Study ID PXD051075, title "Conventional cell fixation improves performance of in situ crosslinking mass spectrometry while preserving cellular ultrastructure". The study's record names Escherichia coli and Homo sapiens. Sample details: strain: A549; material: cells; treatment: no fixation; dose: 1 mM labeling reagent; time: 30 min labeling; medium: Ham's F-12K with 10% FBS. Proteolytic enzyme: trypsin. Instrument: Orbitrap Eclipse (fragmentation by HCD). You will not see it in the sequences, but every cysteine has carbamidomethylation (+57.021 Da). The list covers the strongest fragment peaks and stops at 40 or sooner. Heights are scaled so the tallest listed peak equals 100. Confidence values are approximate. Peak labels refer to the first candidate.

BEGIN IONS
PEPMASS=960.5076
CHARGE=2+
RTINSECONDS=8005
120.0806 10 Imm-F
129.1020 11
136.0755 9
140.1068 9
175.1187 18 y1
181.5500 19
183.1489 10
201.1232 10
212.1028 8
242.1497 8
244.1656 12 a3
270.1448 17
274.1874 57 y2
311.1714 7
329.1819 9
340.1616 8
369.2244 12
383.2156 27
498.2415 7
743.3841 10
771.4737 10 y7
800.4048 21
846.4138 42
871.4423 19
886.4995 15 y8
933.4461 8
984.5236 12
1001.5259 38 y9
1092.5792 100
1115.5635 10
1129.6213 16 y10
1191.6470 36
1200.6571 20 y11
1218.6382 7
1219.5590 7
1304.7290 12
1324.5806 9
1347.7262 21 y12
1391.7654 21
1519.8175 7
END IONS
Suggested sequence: TGISDVFAKN(+0.98)DLAVVDVR, probable
Formula: C84H138N22O29 | Precursor mass error: +0.3 ppm | Cleavages seen: 8 of 17 | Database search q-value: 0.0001 | Taxon: Homo sapiens | Residues whose order the peaks leave open: T1-V6, L12-D16